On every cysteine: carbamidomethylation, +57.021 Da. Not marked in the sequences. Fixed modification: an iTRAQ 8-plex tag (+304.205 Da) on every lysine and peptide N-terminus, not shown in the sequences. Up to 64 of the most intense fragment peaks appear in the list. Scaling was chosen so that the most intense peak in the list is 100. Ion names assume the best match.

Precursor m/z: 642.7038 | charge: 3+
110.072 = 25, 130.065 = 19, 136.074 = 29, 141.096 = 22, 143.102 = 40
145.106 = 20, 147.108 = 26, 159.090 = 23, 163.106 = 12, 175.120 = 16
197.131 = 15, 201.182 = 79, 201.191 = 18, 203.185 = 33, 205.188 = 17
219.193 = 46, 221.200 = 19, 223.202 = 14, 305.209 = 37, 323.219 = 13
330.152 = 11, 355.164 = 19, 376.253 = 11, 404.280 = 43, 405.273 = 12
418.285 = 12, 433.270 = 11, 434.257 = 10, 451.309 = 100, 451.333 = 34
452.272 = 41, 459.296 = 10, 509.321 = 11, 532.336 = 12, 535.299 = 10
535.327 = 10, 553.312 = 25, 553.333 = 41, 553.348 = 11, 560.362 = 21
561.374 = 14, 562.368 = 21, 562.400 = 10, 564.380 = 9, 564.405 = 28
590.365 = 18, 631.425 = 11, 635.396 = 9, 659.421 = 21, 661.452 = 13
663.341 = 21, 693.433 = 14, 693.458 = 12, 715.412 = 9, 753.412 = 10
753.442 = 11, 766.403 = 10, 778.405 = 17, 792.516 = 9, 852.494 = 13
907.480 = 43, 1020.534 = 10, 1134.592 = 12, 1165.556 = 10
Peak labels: 451.31 y1, 564.41 y2, 693.43 y3, 792.52 y4, 452.27 b1, 553.33 b2, 907.48 b5, 1134.59 b7, 535.33 b2-H2O, 305.21 intact tag
Possible identities:
#1 FTPQELNVEIK	99%
Modifications: only the fixed ones
Molecular formula: C74[13C]14H144N20[15N]2O25
Precursor mass error: -9.7 ppm
Backbone bonds with an ion: 7 of 10
Residues whose order the peaks leave open: P3-E5, L6-N7

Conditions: Species sampled: Arachis hypogaea. Recorded for this sample: run type: fraction series; material: shell; extract: high-pH reversed-phase peptide fraction; itraq channels: mixed treatment conditions. The digest was prepared with trypsin. The measurements were made on TripleTOF 5600.